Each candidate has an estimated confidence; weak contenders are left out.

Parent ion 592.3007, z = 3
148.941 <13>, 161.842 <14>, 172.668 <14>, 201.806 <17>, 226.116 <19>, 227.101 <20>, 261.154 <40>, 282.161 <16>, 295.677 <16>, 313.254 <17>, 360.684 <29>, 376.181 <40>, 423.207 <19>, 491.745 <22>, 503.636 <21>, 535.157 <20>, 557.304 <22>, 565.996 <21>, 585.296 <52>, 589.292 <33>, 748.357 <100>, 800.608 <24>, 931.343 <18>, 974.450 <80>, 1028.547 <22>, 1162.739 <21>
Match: ALRDEYPEVLNVDNK (confidence 0.99)
Molecular formula: C77H123N21O27
Calculated monoisotopic mass: 1773.8897 Da
Bond coverage: 7 of 14
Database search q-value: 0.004
Peptide ends: one end was not made by the enzyme
Stretches of unproven order: A1-E5, V9-L10, N11-V12, N14-K15
What each peak is: 748.357 (b6) | 974.450 (b8) | 585.296 (b5) | 261.154 (y2) | 376.181 (y3) | 589.292 (y5) | 557.304 (a5) | 227.101 (internal PE) | 423.207 (b7²⁺)

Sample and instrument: Proteins were cut into peptides with trypsin. Mass spectrometer Orbitrap Fusion Lumos, fragmentation HCD.